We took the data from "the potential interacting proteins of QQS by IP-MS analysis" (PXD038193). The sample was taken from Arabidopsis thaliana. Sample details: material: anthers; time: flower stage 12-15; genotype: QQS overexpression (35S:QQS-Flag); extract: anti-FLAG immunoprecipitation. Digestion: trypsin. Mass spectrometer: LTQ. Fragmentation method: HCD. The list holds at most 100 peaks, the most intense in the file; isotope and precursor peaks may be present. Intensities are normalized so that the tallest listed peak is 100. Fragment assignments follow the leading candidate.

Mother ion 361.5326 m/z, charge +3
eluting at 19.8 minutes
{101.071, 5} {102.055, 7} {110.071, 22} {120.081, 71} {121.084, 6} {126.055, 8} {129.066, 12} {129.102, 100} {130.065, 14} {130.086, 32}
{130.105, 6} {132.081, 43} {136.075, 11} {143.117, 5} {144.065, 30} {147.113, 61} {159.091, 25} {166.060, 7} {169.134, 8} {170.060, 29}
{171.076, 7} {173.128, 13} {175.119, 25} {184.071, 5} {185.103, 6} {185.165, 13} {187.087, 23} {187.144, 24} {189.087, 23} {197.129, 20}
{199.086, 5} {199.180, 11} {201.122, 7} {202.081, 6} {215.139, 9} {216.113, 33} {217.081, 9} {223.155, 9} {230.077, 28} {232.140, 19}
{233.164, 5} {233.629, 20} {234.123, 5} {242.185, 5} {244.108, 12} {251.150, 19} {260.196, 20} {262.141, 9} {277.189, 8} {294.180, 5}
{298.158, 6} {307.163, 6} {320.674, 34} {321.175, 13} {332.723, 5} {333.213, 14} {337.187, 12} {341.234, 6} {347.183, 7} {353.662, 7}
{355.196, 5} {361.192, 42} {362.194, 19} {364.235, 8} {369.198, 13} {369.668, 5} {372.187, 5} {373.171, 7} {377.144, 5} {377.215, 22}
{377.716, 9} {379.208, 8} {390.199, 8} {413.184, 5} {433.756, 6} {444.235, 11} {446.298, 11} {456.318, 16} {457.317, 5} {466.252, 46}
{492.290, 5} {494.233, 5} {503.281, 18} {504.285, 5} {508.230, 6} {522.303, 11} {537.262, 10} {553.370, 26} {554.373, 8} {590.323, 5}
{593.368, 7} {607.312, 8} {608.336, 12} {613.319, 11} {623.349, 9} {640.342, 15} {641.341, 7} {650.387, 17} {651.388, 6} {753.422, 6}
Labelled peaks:
- 147.113: y1 +K
- 262.141: y2 +D
- 390.199: y3 +Q
- 503.281: y4 +I
- 640.342: y5 +H
- 320.674: y5²⁺
- 753.422: y6 +L
- 377.215: y6²⁺
- 433.756: y7²⁺ +I
- 217.081: b2 +DT
- 129.102: y1-H2O
- 130.086: y1-NH3
- 372.187: y3-H2O
- 373.171: y3-NH3
- 187.087: y3-NH3²⁺
- 189.087: a2
- 364.235: internal ILH
- 379.208: internal HIQ
- 492.290: internal LHIQ
- 494.233: internal HIQD
- 101.071: Imm-Q
- 110.071: Imm-H
- 130.105: y1-H2O M+1
- 321.175: y5²⁺ M+1
- 377.716: y6²⁺ M+1
- 504.285: y4 M+1
- 641.341: y5 M+1
Peptide candidates:
#1 DTILHIQDK (secure, 99%)
Modifications: none
Theoretical neutral mass: 1081.5768 Da
Share of listed intensity explained: 32%
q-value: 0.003
Measured neutral mass: 1081.576 Da
Order taken from the database: D1-T2